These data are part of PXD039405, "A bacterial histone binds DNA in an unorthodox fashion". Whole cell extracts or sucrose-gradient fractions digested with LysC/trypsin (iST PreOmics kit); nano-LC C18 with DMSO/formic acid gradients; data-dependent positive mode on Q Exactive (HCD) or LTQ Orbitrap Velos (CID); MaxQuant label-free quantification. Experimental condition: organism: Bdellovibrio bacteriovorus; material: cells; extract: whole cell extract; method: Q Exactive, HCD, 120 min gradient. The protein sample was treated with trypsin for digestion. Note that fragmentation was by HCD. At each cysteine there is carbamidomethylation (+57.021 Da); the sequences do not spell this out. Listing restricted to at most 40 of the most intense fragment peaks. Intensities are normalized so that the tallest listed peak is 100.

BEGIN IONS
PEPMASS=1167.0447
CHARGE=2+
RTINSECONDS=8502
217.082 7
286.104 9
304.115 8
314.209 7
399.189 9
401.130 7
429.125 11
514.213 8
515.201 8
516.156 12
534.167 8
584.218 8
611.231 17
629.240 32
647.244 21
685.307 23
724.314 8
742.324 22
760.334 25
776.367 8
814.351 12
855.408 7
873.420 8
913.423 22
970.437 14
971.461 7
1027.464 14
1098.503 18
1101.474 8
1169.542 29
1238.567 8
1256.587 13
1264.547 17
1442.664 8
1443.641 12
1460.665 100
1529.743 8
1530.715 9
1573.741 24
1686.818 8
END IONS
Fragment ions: y6 at 685.307, y7 +E at 814.351, y8 +V at 913.423, y9 +G at 970.437, y10 +M at 1101.474, y11 +Y at 1264.547, y13 +PV at 1460.665, y14 +L at 1573.741, y15 +L at 1686.818, b5 at 534.167, b6 +L at 647.244, b7 +L at 760.334, b8 +L at 873.420, y13-H2O at 1442.664, y13-NH3 at 1443.641, b4-H2O at 429.125, b5-H2O at 516.156, b6-H2O at 629.240, b7-H2O at 742.324, b8-H2O at 855.408, internal SE at 217.082, internal SES-H2O at 286.104, internal SES at 304.115, internal SLL at 314.209
Top hit: DDSESLLLPVYMGVEHNAASW
P(correct): 0.99
Modifications: none; Molecular formula: C103H153N25O35S; Monoisotopic mass: 2332.0682 Da; Precursor mass error: +2.9 ppm; Explained intensity: 70%; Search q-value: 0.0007; Protein: Major outer membrane protein (Bd0427, Q6MQN4); Organism: Bdellovibrio bacteriovorus; Measured neutral mass: 2332.075 Da; Order not fixed by the main ion series: D1-S5, P9-V10, H16-W21